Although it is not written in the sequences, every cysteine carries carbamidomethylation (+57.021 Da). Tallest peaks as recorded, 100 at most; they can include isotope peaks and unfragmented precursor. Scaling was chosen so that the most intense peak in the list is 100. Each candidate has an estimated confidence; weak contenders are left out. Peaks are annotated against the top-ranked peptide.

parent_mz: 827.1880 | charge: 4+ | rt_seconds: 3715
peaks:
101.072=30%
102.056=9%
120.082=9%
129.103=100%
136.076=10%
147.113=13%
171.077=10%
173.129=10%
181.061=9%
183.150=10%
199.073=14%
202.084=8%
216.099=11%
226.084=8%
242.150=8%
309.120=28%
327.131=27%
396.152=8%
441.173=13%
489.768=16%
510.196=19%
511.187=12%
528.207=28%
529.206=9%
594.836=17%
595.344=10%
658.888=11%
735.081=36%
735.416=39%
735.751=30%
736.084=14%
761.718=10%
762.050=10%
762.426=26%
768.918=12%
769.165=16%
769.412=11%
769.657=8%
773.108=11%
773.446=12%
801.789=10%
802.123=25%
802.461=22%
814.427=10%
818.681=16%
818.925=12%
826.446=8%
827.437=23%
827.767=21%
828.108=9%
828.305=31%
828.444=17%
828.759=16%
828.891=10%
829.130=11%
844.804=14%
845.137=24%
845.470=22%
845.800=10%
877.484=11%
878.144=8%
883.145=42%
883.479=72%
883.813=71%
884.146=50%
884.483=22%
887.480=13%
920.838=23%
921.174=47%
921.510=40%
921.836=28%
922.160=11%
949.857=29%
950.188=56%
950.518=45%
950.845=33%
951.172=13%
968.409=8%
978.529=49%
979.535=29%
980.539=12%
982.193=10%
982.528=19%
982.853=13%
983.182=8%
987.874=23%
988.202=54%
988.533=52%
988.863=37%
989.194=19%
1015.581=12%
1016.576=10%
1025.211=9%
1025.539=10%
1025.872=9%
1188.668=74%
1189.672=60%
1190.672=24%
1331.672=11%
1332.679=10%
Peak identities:
  129.103 y1-H2O
  1188.668 y10
  883.479 y24^3+ iso1
  883.813 y24^3+ iso2
  1189.672 y10 iso1
  950.188 y26^3+ iso1
  988.202 y27^3+ iso1
  988.533 y27^3+ iso2
  884.146 y24^3+ iso3
  978.529 y8
  921.174 y25^3+ iso1
  950.518 y26^3+ iso2
  883.145 y24^3+
  921.510 y25^3+ iso2
  735.416 y20^3+ iso1
  988.863 y27^3+ iso3
  735.081 y20^3+
  950.845 y26^3+ iso3
  735.751 y20^3+ iso2
  101.072 imm Q
  949.857 y26^3+
  979.535 y8 iso1
  528.207 b5-H2O
  921.836 y25^3+ iso3
  327.131 b3-H2O
  802.123 y22^3+ iso1
  1190.672 y10 iso2
  845.137 y23^3+ iso1
  987.874 y27^3+
  920.838 y25^3+
  845.470 y23^3+ iso2
  802.461 y22^3+ iso2
  594.836 y10^2+
  489.768 y8^2+
  199.073 b2-H2O
  736.084 y20^3+ iso3
  844.804 y23^3+
  441.173 b4-H2O
  147.113 y1
  980.539 y8 iso2
  658.888 y11^2+
  845.800 y23^3+ iso3
  801.789 y22^3+
  136.076 imm Y
  102.056 a1
  529.206 b5-H2O iso1
  120.082 imm F
  202.084 internal GSG
Likeliest peptide: ESQNSLDESLPFRGSGTAIKPLPSYENLKK
Confidence in the match: 0.90
Alternative assignments: none close
Mods: none
Calculated mass: 3304.6939 Da
Mass error: +8.8 ppm
Intensity explained: 69%
Bond coverage: 11 of 29
Source protein: Putative RNA polymerase II subunit B1 CTD phosphatase RPAP2 (RPAP2, Q8IXW5)
Position in protein: 425-454
Species: Homo sapiens

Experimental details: Material from Homo sapiens was analysed. Proteolysis was carried out with trypsin. Precursor fragmentation: HCD.